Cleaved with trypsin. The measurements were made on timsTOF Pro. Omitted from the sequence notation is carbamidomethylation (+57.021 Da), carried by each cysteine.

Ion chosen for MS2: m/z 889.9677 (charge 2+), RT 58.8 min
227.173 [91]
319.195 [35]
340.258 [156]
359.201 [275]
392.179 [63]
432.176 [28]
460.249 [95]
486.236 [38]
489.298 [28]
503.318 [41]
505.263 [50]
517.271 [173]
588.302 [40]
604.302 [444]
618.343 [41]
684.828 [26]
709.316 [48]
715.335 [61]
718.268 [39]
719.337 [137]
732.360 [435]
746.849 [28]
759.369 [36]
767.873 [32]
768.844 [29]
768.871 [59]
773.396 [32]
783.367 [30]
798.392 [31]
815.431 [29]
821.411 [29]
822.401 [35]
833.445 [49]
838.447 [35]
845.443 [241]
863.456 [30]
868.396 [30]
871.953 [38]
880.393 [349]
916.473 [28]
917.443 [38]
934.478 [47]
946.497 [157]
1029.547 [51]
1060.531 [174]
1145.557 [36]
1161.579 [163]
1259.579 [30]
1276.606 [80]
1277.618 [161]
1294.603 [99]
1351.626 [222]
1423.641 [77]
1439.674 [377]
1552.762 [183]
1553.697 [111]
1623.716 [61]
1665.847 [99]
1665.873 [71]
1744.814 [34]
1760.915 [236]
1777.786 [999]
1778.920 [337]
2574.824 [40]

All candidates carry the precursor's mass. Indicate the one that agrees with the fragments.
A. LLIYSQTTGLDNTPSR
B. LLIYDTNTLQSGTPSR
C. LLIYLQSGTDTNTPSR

Option B, LLIYDTNTLQSGTPSR. Matched b and y ions per candidate: 9 for A, 19 for B and 9 for C.

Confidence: secure, 99%
Assignments: [(604.30, "y(6)"), (732.36, "y(7)"), (1439.67, "y(13)"), (1778.92, "precursor"), (359.20, "y(3)"), (845.44, "y(8)"), (1552.76, "y(14)"), (1060.53, "y(10)"), (517.27, "y(5)"), (1161.58, "y(11)"), (946.50, "y(9)"), (340.26, "b(3)"), (1665.85, "y(15)"), (460.25, "y(4)"), (227.17, "b(2)"), (1276.61, "y(12)"), (392.18, "internal-IYD"), (715.34, "y(7)-NH3"), (1029.55, "b(9)-H2O"), (505.26, "internal-LIYD"), (833.45, "b(7)"), (934.48, "b(8)"), (503.32, "b(4)"), (618.34, "b(5)"), (917.44, "b(8)-NH3"), (767.87, "y(14)-H2O++"), (1259.58, "y(12)-NH3"), (815.43, "b(7)-H2O"), (916.47, "b(8)-H2O")]